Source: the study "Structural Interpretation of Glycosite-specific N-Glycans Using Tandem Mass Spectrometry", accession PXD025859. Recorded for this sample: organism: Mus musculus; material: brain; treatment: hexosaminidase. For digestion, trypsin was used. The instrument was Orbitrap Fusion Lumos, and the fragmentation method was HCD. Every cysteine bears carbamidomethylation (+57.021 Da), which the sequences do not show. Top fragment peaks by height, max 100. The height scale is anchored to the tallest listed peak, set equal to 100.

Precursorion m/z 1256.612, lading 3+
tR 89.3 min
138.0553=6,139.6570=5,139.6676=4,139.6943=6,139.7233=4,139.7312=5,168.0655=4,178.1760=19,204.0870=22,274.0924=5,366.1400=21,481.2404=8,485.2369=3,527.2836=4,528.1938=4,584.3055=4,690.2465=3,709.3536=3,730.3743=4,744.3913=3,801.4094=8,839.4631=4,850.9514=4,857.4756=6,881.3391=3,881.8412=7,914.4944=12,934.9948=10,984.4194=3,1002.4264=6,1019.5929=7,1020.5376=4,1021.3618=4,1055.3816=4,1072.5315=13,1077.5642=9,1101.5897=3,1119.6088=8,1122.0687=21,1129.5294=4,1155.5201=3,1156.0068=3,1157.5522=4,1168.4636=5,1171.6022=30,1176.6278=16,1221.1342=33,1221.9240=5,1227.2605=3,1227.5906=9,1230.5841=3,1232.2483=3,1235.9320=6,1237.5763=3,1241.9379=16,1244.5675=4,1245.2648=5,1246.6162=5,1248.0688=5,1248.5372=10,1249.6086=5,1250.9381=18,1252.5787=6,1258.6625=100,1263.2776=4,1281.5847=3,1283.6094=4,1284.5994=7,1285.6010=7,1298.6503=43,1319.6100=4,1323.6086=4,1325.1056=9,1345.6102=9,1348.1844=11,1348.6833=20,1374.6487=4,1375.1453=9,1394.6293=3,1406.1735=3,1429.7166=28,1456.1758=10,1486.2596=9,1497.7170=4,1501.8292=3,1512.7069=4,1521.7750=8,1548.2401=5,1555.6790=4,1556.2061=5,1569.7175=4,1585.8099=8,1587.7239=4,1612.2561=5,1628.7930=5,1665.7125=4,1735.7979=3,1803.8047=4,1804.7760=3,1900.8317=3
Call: GSITSVQAIYVPADDLTDPAPATTFAHLDATTVLSR, carrying an iron(III) ion in place of three protons (+52.911 Da) at an undetermined site (possible, 40%)
Observed mass: 3766.814 Da
Identified fragments: {"527.2836": "b6-H2O", "744.3913": "b8", "839.4631": "b9-H2O", "850.9514": "y16++", "857.4756": "b9", "934.9948": "y18++", "1020.5376": "b10", "1101.5897": "b11-H2O", "1119.6088": "b11", "1250.9381": "p-NH3+++", "1325.1056": "y25++", "1374.6487": "y26++", "1375.1453": "y26++ 13C", "1456.1758": "y27++", "1512.7069": "y28++", "1548.2401": "y29++", "1612.2561": "y30++", "1665.7125": "b16-H2O"}